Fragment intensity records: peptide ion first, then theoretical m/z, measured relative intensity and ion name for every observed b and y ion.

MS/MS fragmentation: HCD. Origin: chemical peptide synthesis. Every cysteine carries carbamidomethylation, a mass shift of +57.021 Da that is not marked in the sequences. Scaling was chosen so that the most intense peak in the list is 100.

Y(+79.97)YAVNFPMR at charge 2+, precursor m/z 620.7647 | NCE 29
175.119 9 y1+
306.159 3 y2+
403.212 46 y3+
407.100 64 b2+
478.137 33 b3+
550.281 29 y4+
664.324 86 y5+
763.392 68 y6+
834.429 100 y7+
838.317 4 b6+
997.492 5 y8+

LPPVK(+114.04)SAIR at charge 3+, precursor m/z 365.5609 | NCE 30
175.119 32 y1+
211.144 33 b2+
223.640 1 y4++
288.203 29 y2+
308.197 4 b3+
344.709 5 y5++
359.240 31 y3+
394.243 10 y6++
407.265 4 b4+
442.769 99 y7++
446.272 100 y4+
491.296 48 y8++
688.410 70 y5+
787.478 38 y6+
884.531 23 y7+

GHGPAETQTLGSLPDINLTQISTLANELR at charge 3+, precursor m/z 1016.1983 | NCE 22
175.119 12 y1+
288.203 9 y2+
417.246 5 y3+
496.743 3 b10++
525.254 2 b11++
531.289 29 y4+
549.242 3 b6+
568.770 10 b12++
572.820 3 y10++
602.326 51 y5+
623.344 5 y11++
625.312 9 b13++
673.839 3 b14++
679.886 3 y12++
715.410 19 y6+
731.352 8 b15++
736.907 4 y13++
778.348 4 b8+
787.894 17 b16++
816.457 27 y7+
844.916 24 b17++
879.396 6 b9+
899.489 73 y16++
901.458 51 b18++
903.489 100 y8+
951.981 19 b19++
956.031 10 y17++
992.480 16 b10+
1016.011 39 b20++
1028.058 13 y19++
1049.501 5 b11+
1072.553 56 b21++
1084.600 3 y20++
1116.069 13 b22++
1136.533 12 b12+
1144.632 36 y10+
1166.593 6 b23++
1223.135 11 b24++
1245.680 49 y11+
1249.617 53 b13+
1258.653 15 b25++
1315.675 5 b26++
1358.764 11 y12+
1380.196 4 b27++
1461.697 5 b15+
1472.807 17 y13+
1574.781 7 b16+
1797.970 21 y16+
1801.908 4 b18+